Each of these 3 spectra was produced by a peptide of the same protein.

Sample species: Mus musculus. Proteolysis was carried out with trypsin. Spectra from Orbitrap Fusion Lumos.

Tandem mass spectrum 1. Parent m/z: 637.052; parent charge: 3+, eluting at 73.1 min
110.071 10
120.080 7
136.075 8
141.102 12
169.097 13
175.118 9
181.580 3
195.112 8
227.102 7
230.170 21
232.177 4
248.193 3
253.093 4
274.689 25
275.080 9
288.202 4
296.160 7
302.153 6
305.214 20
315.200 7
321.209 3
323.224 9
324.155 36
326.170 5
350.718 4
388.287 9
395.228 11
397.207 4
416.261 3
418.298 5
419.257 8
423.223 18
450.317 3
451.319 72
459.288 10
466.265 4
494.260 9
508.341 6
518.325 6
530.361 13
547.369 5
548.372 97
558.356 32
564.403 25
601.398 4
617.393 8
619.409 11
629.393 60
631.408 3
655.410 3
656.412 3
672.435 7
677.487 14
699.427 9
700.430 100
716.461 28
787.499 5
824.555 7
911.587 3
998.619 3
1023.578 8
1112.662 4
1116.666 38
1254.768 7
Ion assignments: y_1 451.319; y_2 548.372; y_2²⁺ 274.689; y_3 619.409; y_4 716.461; y_5 787.499; y_8 1112.662; b_2 459.288; b_3 558.356; b_4 629.393; b_5 700.430; b_8 1023.578; y_3-H2O 601.398; a_3 530.361; a_5 672.435; internal AP-CO 141.102; internal AP 169.097; internal PP 195.112; internal PE 227.102; internal PPE 324.155; internal PEV 326.170; internal PEVA 397.207; internal PPEV 423.223; internal PPEVA 494.260; whole tag 305.214
Top hit: [TMTpro]-PGVAAPPEVAPAPK[TMTpro] 99%

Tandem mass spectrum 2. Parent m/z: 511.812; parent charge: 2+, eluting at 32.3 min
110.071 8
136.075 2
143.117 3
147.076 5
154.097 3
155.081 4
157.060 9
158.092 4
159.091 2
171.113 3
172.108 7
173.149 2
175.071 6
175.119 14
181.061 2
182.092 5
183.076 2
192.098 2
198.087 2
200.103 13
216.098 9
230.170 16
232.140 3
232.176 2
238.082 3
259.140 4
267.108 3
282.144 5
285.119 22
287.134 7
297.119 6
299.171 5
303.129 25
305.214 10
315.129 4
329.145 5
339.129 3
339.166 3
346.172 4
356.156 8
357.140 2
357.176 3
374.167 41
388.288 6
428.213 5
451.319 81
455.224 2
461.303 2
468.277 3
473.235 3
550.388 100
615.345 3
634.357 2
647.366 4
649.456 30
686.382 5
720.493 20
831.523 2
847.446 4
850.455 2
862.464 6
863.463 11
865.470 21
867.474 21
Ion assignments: y_1 451.319; y_2 550.388; y_3 649.456; y_4 720.493; b_2 175.071; b_3 303.129; b_4 374.167; b_5 473.235; y_5-NH3 831.523; b_2-H2O 157.060; b_3-H2O 285.119; b_4-H2O 356.156; b_4-NH3 357.140; b_5-H2O 455.224; a_2 147.076; a_4 346.172; internal AV-CO 143.117; internal AV 171.113; internal QA-CO 172.108; internal SQ-H2O 198.087; internal QA 200.103; internal SQ 216.098; internal SQA 287.134; internal QAV 299.171; whole tag 305.214
Top hit: SSQAVVK[TMTpro] 98%

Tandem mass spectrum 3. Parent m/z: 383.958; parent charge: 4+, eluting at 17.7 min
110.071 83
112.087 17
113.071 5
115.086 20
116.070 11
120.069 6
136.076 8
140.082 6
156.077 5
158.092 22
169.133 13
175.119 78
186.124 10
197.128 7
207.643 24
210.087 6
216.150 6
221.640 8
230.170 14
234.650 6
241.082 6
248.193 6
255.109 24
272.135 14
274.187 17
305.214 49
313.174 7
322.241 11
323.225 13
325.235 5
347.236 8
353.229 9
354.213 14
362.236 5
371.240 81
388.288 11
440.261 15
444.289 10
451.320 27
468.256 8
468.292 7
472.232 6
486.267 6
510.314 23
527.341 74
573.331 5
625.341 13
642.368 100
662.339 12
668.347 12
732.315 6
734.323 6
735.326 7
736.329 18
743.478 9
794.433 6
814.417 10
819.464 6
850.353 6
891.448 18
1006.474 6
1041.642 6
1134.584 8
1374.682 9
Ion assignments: y_1 175.119; y_2 274.187; y_3 371.240; y_3²⁺ 186.124; y_4 527.341; y_5 642.368; y_7 814.417; y_8²⁺ 472.232; b_5 891.448; b_6 1006.474; y_1-NH3 158.092; y_3-H2O 353.229; y_3-NH3 354.213; y_4-NH3 510.314; y_5-NH3 625.341; y_5-NH3²⁺ 313.174; b_2-NH3 573.331; internal PV-CO 169.133; internal PV 197.128; internal DR 272.135; internal DRPV 468.256; imm(R-NH3) 112.087; whole tag 305.214
Top hit: [TMTpro]-REEGN[Deamidated]DRPVR 99%

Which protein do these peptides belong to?
Protein PRRC2C (Prrc2c, Q3TLH4).